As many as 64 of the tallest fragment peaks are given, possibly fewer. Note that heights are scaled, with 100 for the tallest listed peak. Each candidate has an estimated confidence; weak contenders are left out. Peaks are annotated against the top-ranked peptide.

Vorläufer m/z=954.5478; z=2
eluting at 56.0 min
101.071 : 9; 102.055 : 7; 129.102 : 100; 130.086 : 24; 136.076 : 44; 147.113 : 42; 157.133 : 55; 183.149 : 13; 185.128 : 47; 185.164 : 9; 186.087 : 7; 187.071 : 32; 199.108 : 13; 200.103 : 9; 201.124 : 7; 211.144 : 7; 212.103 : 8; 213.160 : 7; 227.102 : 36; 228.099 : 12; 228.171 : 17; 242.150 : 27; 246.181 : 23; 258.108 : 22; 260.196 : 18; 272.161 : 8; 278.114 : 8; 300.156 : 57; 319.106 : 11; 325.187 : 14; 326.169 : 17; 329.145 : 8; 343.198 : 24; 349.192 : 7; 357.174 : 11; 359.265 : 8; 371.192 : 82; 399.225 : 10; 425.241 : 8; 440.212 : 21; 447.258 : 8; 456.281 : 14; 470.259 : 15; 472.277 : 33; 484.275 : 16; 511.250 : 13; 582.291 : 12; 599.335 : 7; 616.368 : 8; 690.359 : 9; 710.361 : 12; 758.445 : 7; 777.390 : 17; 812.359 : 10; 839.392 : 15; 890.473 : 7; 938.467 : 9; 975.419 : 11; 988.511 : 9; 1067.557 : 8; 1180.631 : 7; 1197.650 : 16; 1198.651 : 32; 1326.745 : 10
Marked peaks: y1+ +K at 147.113, y2+ +I at 260.196, y3+ +V at 359.265, y5+ +QE at 616.368, y7+ +AA at 758.445, y11+ at 1197.650, y11++ at 599.335, b2+ +AI at 185.128, b3+ +G at 242.150, b4+ +E at 371.192, b5+ +I at 484.275, y1-H2O+ at 129.102, y1-NH3+ at 130.086, y11-NH3+ at 1180.631, a2+ at 157.133, a4+ at 343.198, a5+ at 456.281, internal DAA at 258.108, internal IGE at 300.156, internal PIN at 325.187, internal AQE at 329.145, internal QEV at 357.174, internal GEIV at 399.225, internal PIND at 440.212, internal QEVI at 470.259, internal PINDA at 511.250, internal PINDAA at 582.291, imm. Q at 101.071, imm. E at 102.055
Possible sequences:
* AIGEIVKPINDAAQEVIK (99%)
Modifications: none | Molecular formula: C85H146N22O27 | Monoisotopic mass: 1907.0728 Da | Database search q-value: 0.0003 | Protein: Apolipophorins (apolpp, Q9V496) | Residues: 2592-2609 | Observed mass: 1907.081 Da | Order not fixed by the main ion series: A1-I2, V6-K7, P8-D11, Q14-E15

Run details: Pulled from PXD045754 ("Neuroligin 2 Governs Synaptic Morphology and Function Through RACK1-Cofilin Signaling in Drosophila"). The analysed material came from Drosophila melanogaster. The study asks how Drosophila Neuroligin 2 (DNlg2) controls F-actin assembly at the neuromuscular junction. Mass spectrometry was used to find DNlg2-interacting proteins. One experiment used GFP-Trap pull-down of EGFP-tagged DNlg2 against a GFP-only control. The other used GST pull-downs of the extracellular and intracellular DNlg2 fragments incubated with adult fly head lysate. The peptides come from proteins digested with trypsin. The measurements used Q Exactive as the mass spectrometer and HCD for fragmentation.